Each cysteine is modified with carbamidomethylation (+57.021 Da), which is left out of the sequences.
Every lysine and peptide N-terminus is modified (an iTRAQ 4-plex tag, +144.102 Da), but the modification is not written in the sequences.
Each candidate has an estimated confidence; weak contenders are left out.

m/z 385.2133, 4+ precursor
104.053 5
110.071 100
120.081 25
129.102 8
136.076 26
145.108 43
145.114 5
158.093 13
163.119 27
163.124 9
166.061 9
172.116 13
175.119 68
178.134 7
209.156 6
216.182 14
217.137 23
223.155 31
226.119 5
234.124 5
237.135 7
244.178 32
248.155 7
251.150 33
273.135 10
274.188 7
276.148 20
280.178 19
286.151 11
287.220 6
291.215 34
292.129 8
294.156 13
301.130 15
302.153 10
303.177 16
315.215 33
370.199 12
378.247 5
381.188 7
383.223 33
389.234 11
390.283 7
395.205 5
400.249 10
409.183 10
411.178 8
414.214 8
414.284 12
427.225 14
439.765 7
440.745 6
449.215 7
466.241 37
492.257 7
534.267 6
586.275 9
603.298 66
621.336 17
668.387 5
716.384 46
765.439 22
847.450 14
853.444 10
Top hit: VAVN[+0.9840]GVHLHYQR
Certainty: strong, 95%
Mods: deamidation on N4; Elemental formula: C66[13C]3H108N21[15N]O18; Calculated monoisotopic mass: 1536.8283 Da; Share of listed intensity explained: 63%; Bonds covered: 9 of 11; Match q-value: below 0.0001; Protein match: Serine hydrolase BPHL (Bphl, Q8R164); Position in protein: 44-55; Neutral mass: 1536.824 Da; Order taken from the database: N4-V6
Interpreted peaks: [(110.071, "imm H"), (136.076, "imm Y"), (145.108, "whole tag"), (158.093, "y1-NH3"), (175.119, "y1"), (216.182, "a1"), (223.155, "int. HL-CO"), (237.135, "int. VH"), (244.178, "b1"), (251.150, "int. HL"), (273.135, "int. HY-CO"), (286.151, "y2-NH3"), (287.220, "a2"), (292.129, "int. YQ"), (294.156, "int. GVH"), (301.130, "int. HY"), (302.153, "y4 2+"), (303.177, "y2"), (315.215, "b2"), (409.183, "int. N[+0.9840]GVH"), (414.214, "int. LHY"), (414.284, "b3"), (427.225, "y6 2+"), (449.215, "y3-NH3"), (466.241, "y3"), (586.275, "y4-NH3"), (603.298, "y4"), (716.384, "y5"), (853.444, "y6")]

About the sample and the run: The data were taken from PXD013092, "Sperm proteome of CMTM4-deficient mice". Source species: Mus musculus. Experimental condition: material: sperm; itraq mix: Cmtm4 knockout and wild type. Protease used: trypsin. The experiment used Q Exactive as its mass spectrometer.